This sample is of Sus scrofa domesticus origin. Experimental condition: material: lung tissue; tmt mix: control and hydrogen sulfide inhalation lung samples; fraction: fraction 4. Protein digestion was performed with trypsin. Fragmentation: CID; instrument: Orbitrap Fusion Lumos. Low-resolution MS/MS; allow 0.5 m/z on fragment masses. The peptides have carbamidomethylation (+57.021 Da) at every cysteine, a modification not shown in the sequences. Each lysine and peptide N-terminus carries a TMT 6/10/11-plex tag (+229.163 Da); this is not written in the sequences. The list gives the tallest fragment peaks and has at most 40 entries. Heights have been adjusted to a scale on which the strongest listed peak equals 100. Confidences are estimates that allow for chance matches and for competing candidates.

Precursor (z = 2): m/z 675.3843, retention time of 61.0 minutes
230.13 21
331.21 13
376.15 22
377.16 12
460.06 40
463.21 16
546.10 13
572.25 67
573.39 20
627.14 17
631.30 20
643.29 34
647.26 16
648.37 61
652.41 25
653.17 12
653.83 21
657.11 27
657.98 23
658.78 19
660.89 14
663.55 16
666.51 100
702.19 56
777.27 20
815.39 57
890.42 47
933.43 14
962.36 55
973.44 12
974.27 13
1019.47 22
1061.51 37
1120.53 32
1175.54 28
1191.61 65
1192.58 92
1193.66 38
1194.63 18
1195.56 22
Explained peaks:
648.37: y5
777.27: y6 +E
890.42: y7 +I
1019.47: y8 +E
331.21: b1 +T
460.06: b2 +E
702.19: b4 +IE
815.39: b5 +L
962.36: b6 +F
1061.51: b7 +V
1175.54: b8 +N
631.30: y5-NH3
666.51: prec-H2O^2
Peptide: TEIELFVNR (99%)
Elemental formula: C58[13C]4H101N14[15N]O18 | Share of listed intensity explained: 44% | Backbone bonds with an ion: 8 of 8 | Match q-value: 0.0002 | Taxon: Sus scrofa